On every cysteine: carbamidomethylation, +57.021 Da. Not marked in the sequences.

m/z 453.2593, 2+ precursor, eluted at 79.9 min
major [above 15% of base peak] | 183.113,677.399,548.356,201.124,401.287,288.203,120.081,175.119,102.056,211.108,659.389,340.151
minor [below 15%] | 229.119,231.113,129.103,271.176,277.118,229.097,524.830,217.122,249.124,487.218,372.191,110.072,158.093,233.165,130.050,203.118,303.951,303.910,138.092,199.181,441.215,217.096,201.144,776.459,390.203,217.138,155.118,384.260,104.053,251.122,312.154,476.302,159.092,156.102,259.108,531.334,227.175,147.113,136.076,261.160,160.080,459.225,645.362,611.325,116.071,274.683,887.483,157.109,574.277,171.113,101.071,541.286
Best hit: EVEFLLR (confidence 0.99)
Modified residues: none | Formula: C42H68N10O12 | Calculated monoisotopic mass: 904.5018 Da | Error: +2.5 ppm | Intensity explained: 75% | Cleavages seen: 5 of 6 | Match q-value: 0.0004 | Protein match: Calpain-13 (Capn13, Q3UW68) | Residues: 461-467 | Species: Mus musculus
Annotation:
- 102.056: a1
- 120.081: Imm-F
- 157.109: y1-H2O
- 158.093: y1-NH3
- 175.119: y1
- 199.181: int(LL-CO)
- 201.124: a2
- 211.108: b2-H2O
- 227.175: int(LL)
- 229.119: b2
- 233.165: int(FL-CO)
- 249.124: int(EF-CO)
- 259.108: int(EF-H2O)
- 261.160: int(FL)
- 271.176: y2-NH3
- 274.683: y4++
- 277.118: int(EF)
- 288.203: y2
- 340.151: b3-H2O
- 372.191: int(EFL-H2O)
- 384.260: y3-NH3
- 390.203: int(EFL)
- 401.287: y3
- 487.218: b4-H2O
- 531.334: y4-NH3
- 548.356: y4
- 659.389: y5-H2O
- 677.399: y5

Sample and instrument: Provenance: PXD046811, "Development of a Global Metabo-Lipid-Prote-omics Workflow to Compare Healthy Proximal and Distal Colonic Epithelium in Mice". Sample source (organism): Mus musculus. Enzyme: trypsin. MS instrument: Q Exactive HF-X | fragmentation: HCD.